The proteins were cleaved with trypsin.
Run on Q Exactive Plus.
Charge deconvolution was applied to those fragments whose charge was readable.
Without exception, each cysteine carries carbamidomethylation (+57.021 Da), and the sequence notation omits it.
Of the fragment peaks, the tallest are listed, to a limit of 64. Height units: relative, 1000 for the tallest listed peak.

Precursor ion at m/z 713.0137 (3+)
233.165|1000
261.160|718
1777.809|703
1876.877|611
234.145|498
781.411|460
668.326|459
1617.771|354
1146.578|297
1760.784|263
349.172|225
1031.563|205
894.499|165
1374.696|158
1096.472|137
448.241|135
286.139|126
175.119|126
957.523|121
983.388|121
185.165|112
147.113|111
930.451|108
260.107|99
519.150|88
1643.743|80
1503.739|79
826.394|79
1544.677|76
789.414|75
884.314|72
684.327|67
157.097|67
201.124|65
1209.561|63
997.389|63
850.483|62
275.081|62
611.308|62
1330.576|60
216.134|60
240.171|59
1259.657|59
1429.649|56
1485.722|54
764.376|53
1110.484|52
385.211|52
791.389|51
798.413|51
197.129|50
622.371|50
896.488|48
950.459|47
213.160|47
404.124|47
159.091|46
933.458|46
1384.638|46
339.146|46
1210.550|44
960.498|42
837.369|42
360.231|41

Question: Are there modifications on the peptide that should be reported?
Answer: Modifications to report: none.

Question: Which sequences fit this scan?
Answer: FLVCNEDIDHIIGYVDSK
Conf.: near certain

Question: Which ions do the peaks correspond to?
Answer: y1 = 147.113; y2 = 234.145; y3 = 349.172; y4 = 448.241; y5 = 611.308; y6 = 668.326; y7 = 781.411; y8 = 894.499; y9 = 1031.563; y10 = 1146.578; y11 = 1259.657; y12 = 1374.696; y13 = 1503.739; y14 = 1617.771; y15 = 1777.809; y16 = 1876.877; b2 = 261.160; b3 = 360.231; y2-H2O = 216.134; y7-NH3 = 764.376; y13-H2O = 1485.722; y15-NH3 = 1760.784; a2 = 233.165; int(LV-CO) = 185.165; int(LV) = 213.160; int(VC) = 260.107; int(CN) = 275.081; int(CNE) = 404.124; int(CNED) = 519.150

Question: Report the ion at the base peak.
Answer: Peak at m/z 233.165, assigned a2: the first 2 residues (FL), charge 1+, minus CO.

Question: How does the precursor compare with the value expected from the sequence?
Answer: m/z (calc) = 713.0139; error = -0.2 ppm.

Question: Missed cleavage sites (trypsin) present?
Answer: Missed cleavages: none.